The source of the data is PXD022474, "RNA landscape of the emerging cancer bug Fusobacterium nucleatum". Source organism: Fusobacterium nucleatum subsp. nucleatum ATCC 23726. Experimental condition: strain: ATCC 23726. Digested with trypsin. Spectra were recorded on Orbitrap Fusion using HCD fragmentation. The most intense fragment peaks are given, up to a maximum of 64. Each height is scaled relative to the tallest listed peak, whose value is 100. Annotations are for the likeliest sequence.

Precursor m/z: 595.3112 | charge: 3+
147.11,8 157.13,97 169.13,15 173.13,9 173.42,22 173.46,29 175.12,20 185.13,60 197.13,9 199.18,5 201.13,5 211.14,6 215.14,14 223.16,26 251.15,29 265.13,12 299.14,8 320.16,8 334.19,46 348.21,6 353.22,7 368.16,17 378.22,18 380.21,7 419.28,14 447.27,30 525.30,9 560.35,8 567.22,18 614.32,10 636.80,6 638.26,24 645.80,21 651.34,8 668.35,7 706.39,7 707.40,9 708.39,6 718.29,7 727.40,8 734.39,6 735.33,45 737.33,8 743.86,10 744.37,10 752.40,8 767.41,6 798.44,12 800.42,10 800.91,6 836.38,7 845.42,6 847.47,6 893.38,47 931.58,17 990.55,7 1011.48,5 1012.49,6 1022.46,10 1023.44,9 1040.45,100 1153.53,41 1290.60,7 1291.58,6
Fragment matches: {"175.12": "y1 +R", "567.22": "y4 +NM[Dioxidation]D", "638.26": "y5 +A", "368.16": "y6^2 +P", "893.38": "y8 +GT", "1040.45": "y9 +F", "1153.53": "y10 +I", "1290.60": "y11 +H", "645.80": "y11^2", "743.86": "y13^2 +PV", "185.13": "b2 +AI", "718.29": "y6-NH3", "157.13": "a2", "169.13": "int PV-CO", "197.13": "int PV", "211.14": "int IP", "223.16": "int HI-CO", "251.15": "int HI", "334.19": "int PVH", "447.27": "int IPVH"}
Plausible peptides:
* AIIPVHIFGTPANM[Dioxidation]DR	fairly high, 85%
Modifications: dioxidation on M14; Chemical formula: C79H126N22O23S; Intensity explained: 59%; Bonds covered: 10 of 15; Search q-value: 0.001; Protein's organism: Fusobacterium nucleatum; Stretches of unproven order: A1-I2, P4-V5, G9-T10, N13-D15